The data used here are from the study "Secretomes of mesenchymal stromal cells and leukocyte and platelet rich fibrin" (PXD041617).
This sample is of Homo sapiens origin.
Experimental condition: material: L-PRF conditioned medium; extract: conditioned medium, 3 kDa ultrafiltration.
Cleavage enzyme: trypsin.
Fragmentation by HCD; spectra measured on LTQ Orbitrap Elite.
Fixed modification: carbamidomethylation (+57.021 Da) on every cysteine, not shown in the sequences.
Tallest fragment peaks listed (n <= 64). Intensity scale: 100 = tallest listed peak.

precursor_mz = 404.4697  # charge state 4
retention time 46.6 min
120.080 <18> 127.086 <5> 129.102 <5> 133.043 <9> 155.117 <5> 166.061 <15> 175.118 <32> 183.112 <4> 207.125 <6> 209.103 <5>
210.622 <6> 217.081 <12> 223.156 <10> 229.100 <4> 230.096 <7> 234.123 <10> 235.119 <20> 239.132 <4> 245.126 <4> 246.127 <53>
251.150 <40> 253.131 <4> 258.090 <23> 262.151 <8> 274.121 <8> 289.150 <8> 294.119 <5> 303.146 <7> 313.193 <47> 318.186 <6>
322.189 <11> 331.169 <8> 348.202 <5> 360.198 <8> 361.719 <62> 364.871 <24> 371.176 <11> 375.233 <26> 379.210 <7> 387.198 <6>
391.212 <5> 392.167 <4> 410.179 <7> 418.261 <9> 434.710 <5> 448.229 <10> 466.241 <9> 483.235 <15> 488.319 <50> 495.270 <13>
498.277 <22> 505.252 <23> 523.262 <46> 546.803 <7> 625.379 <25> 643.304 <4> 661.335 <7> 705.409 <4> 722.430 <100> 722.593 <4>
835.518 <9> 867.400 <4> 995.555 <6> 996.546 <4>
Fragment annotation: 175.12 is y1 +R, 262.15 is y2 +S, 375.23 is y3 +L, 488.32 is y4 +L, 625.38 is y5 +H, 313.19 is y5^2, 722.43 is y6 +P, 361.72 is y6^2, 835.52 is y7 +L, 418.26 is y7^2, 995.56 is y8 +C, 498.28 is y8^2, 546.80 is y9^2 +P, 364.87 is y9^3, 251.15 is b2 +LH, 322.19 is b3 +A, 379.21 is b4 +G, 466.24 is b5 +S, 523.26 is b6 +G, 245.13 is y2-NH3, 705.41 is y6-NH3, 448.23 is b5-H2O, 505.25 is b6-H2O, 253.13 is b6-H2O^2, 223.16 is a2, 495.27 is a6, 207.13 is int(PH-CO), 209.10 is int(HA), 230.10 is int(PC-CO), 235.12 is int(PH), 246.13 is int(CL-CO), 258.09 is int(PC), 274.12 is int(CL), 348.20 is int(LPH), 371.18 is int(PCL), 133.04 is imm. C(cam)
Putative peptide: LHAGSGPCLPHLLSR
Chance of being right: 99%
Elemental formula: C70H115N23O19S | Matched intensity: 80% | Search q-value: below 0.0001 | Organism: Homo sapiens | Observed mass: 1613.850 Da